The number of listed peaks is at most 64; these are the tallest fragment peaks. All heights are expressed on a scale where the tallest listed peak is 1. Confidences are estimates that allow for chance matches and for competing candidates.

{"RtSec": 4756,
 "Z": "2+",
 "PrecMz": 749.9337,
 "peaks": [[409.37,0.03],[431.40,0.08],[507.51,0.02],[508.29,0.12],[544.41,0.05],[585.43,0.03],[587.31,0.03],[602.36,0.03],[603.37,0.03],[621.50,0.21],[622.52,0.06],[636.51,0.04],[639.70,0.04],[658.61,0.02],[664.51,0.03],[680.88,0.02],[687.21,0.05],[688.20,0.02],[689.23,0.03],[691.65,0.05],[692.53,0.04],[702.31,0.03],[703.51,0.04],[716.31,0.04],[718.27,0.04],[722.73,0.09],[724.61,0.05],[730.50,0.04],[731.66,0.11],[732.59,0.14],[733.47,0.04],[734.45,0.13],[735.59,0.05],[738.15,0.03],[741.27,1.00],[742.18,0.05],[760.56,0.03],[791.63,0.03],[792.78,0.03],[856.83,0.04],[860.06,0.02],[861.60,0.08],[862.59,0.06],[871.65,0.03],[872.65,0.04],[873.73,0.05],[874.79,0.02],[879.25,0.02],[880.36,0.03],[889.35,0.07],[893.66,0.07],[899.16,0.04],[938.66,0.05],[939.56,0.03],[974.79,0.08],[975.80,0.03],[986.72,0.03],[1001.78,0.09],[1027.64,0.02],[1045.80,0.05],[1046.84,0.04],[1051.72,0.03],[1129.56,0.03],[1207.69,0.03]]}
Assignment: QPDIALLGFLGVQK [0.90]
Mods: none; Chemical formula: C70H115N17O19; Calculated monoisotopic mass: 1497.8555 Da; Mass error: -1.8 ppm; Intensity explained: 56%; Bonds covered: 6 of 13; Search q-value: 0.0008; Protein: Alsin (Als2, Q920R0); Position in protein: 1508-1521; Organism: Mus musculus; Precursor neutral mass: 1497.853 Da
Explained peaks: y4 at 431.40, b5-H2O at 507.51, b5-NH3 at 508.29, y5 at 544.41, b6-NH3 at 621.50, b6-NH3 isotope at 622.52, y6 at 691.65, y7-NH3 at 731.66, b7-NH3 at 734.45, b7-NH3 isotope at 735.59, p-H2O 2+ at 741.27, b8-NH3 at 791.63, y8 at 861.60, b9-NH3 at 938.66, b9-NH3 isotope at 939.56, y9 at 974.79, y9 isotope at 975.80, y10 at 1045.80, y10 isotope at 1046.84, b10-NH3 at 1051.72

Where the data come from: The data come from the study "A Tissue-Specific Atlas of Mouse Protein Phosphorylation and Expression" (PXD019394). In terms of species, the sample is from Mus musculus. Recorded for this sample: run type: fraction series; material: brain; extract: whole proteome, in-gel tryptic digest; fraction: 3. The sample was digested using trypsin. Precursors were fragmented using CID; instrument: LTQ Orbitrap. Fragment tolerance: 0.5 m/z.